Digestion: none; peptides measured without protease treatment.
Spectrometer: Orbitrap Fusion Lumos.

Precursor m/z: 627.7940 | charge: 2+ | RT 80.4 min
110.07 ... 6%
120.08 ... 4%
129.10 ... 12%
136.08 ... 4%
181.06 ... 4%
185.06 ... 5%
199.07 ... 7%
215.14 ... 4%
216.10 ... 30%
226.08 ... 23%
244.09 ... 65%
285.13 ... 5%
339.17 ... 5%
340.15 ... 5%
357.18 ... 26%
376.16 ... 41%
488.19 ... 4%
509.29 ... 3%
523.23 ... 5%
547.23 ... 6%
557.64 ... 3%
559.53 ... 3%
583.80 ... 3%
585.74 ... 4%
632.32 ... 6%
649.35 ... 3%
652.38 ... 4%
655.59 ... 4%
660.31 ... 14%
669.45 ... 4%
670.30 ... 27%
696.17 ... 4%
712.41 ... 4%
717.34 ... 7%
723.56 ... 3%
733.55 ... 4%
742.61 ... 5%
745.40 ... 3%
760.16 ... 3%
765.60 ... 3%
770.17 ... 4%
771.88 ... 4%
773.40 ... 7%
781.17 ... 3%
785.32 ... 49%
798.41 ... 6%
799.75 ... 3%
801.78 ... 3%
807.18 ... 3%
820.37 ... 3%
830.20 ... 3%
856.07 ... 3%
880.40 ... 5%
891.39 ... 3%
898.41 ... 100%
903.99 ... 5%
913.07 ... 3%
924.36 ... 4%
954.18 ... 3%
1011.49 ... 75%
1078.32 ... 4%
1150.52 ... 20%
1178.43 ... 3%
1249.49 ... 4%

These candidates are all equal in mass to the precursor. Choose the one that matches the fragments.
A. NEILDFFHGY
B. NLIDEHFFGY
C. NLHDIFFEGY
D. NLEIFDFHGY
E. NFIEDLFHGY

NEILDFFHGY, choice A. Matching b and y ions: 8 for A, 1 for B, 0 for C, 5 for D and 2 for E.

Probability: 99%
Matched peaks: 898.41 (y7) | 1011.49 (y8) | 244.09 (b2) | 785.32 (y6) | 376.16 (y3) | 216.10 (a2) | 670.30 (y5) | 357.18 (b3) | 226.08 (b2-18) | 110.07 (immonium H) | 547.23 (internal-DFFH) | 340.15 (b3-17) | 339.17 (b3-18) | 880.40 (y7-18) | 523.23 (y4) | 285.13 (internal-FH) | 136.08 (immonium Y) | 120.08 (immonium F)